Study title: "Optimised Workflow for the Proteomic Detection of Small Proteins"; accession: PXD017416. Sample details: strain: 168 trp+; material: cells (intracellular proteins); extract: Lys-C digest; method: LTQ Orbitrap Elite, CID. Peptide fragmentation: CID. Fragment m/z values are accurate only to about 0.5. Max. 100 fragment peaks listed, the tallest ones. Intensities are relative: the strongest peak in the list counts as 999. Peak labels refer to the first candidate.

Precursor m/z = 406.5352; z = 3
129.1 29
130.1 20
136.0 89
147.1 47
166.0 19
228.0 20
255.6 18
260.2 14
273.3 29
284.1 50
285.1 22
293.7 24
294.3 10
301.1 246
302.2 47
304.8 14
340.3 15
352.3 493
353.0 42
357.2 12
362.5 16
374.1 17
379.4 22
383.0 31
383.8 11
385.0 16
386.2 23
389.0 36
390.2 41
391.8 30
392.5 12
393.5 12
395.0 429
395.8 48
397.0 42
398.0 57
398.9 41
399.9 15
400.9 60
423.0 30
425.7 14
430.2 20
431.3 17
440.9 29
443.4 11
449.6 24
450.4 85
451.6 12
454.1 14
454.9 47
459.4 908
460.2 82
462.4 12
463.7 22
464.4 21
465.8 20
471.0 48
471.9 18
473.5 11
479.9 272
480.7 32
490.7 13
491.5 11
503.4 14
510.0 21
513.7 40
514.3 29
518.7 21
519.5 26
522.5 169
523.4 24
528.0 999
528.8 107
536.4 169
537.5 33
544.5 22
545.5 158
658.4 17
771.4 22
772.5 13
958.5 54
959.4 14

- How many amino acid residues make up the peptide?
  9 residues.

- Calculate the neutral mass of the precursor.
  The neutral mass is 1216.584 Da, from (m/z − 1.00728) × 3.

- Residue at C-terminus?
  Lysine, K.

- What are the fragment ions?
  129.1	y1-H2O
136.0	imm Y
147.1	y1
293.7	b4²⁺
301.1	b2
352.3	y8³⁺
395.0	y6²⁺
450.4	y7-H2O²⁺
459.4	y7²⁺
479.9	b7²⁺
528.0	y8²⁺
536.4	b8²⁺
958.5	b7
959.4	b7+i

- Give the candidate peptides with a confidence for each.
  1. YHEREENIK	very strong, 99%

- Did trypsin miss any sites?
  Missed sites: 1, after R4.

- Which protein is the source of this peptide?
  Protein YwqI (ywqI, P96721), residues 44 to 52.

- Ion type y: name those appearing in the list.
  y1, y6, y7 and y8.

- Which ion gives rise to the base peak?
  The peak at m/z 528.0 is the ion y8²⁺, which here means the last 8 residues (HEREENIK), charge 2+.